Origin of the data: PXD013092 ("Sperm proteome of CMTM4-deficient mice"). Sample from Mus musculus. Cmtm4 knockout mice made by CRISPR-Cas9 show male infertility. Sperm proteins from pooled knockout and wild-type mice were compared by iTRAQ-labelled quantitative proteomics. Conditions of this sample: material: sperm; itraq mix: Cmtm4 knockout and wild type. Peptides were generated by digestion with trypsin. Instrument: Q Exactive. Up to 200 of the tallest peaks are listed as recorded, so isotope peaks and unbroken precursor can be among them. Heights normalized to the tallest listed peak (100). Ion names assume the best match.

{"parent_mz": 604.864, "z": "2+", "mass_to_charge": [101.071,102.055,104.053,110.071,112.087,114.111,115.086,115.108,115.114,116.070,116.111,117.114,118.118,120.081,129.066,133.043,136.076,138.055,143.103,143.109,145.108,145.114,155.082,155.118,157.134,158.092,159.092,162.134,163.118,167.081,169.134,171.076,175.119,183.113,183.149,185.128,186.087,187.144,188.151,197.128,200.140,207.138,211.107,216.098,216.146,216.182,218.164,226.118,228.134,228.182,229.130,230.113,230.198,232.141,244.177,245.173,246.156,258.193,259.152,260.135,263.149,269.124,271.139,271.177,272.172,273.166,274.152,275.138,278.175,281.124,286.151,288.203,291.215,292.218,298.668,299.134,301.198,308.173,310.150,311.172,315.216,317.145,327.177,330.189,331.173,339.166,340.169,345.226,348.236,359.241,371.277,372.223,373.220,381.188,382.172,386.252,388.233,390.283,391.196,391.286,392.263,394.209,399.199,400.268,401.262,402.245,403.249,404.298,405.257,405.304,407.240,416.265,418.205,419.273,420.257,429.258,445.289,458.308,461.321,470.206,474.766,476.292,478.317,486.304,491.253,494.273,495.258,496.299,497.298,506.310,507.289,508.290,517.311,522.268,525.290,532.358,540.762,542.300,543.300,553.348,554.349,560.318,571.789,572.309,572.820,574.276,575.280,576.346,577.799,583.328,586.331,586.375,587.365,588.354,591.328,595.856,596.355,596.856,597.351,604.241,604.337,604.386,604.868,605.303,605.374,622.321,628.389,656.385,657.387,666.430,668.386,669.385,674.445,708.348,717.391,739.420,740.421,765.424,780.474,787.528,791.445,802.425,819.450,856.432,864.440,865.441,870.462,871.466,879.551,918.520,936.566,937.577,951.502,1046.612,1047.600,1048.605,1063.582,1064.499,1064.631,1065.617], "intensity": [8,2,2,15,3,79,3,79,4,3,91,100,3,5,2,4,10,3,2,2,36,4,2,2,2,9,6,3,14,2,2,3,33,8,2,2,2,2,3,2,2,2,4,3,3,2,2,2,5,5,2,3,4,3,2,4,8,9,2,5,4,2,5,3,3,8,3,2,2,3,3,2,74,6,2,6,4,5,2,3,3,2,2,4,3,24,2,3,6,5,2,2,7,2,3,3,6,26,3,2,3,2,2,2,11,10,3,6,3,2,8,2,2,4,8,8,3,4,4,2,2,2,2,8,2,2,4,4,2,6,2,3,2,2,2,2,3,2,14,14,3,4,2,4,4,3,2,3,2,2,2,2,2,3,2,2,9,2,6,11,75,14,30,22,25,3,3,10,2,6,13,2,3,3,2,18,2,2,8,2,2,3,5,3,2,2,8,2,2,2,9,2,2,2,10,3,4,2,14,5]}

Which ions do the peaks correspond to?
reporter 117.114
reporter 116.111
reporter 115.108
reporter 114.111
y1 291.215
whole tag 145.108
parent(2+) 604.868
y2 390.283
parent(2+) 13C 605.374
b4 543.300
y3 553.348
a3 401.262
immonium Y 136.076
b5 656.385
parent-NH3(2+) 596.355
y7 936.566
y5 780.474
b1 273.166
immonium Q 101.071
b3 429.258
y1 13C 292.218
y4 666.430
internal GVN 271.139
b6 819.450
b2 330.189
reporter 115.114
a1 245.173
a5 628.389
y3 13C 554.349
internal NLY 391.196
reporter 13C 118.118
b6-NH3 802.425
y7 13C 937.577
b4-H2O 525.290
parent-H2O(2+) 595.856
b7 918.520
y2 13C 391.286
parent-NH3(2+) 13C 596.856
b5 13C 657.387
y6 879.551

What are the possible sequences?
[iTRAQ4plex]-QGVNLYVK[iTRAQ4plex] (prob. 99%)